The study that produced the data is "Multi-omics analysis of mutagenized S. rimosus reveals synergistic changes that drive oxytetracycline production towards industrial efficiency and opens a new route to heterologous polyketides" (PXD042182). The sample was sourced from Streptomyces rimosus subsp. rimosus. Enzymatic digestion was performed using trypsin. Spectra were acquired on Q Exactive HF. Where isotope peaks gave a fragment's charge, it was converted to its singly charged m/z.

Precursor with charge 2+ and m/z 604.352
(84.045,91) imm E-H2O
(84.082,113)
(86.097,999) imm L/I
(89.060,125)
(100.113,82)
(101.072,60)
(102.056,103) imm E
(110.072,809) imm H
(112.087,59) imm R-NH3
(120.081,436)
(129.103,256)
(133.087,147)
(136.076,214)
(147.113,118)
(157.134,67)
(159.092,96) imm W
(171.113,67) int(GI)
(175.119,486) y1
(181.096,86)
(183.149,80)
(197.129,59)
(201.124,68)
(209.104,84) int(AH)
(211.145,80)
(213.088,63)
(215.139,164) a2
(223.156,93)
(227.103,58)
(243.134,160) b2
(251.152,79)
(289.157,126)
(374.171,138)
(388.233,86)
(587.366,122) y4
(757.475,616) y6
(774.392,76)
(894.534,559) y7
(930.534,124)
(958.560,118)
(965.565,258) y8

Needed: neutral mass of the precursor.
1206.689 Da, from (m/z − 1.00728) × 2.

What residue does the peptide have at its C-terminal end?
Arginine (R).

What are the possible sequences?
LEAHGIWLLR
Probability correct: 99%
Could also be: none

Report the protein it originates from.
Uncharacterized protein (SRIMR7_26020, A0ABY3Z5L2), residues 205 to 214.

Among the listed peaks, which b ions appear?
b2.

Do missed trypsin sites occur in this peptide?
Zero missed sites.